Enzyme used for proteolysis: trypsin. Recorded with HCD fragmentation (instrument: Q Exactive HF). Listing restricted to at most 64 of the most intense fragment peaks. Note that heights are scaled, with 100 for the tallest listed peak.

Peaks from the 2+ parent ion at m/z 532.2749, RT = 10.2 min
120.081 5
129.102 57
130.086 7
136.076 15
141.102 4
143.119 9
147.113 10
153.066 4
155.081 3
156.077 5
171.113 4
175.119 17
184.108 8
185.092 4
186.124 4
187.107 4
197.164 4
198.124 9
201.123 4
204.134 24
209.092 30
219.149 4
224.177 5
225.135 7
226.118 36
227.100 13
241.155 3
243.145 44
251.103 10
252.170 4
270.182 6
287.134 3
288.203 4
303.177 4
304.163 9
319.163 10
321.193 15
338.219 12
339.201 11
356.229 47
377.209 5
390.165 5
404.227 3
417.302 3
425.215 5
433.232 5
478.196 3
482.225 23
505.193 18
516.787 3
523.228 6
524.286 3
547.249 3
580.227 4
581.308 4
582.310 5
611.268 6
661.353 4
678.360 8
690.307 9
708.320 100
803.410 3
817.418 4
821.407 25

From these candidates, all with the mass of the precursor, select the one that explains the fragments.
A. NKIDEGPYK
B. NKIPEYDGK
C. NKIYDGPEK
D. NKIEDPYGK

Option B, NKIPEYDGK.

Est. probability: 99%
Fragment ions: 129.102 y1-H2O; 130.086 y1-NH3; 136.076 imm(Y); 147.113 y1; 186.124 y2-H2O; 187.107 y2-NH3; 204.134 y2; 225.135 b2-H2O; 226.118 b2-NH3; 243.145 b2; 319.163 y3; 338.219 b3-H2O; 339.201 b3-NH3; 356.229 b3; 390.165 internal PEY; 482.225 y4; 505.193 internal PEYD; 611.268 y5; 690.307 y6-H2O; 708.320 y6; 821.407 y7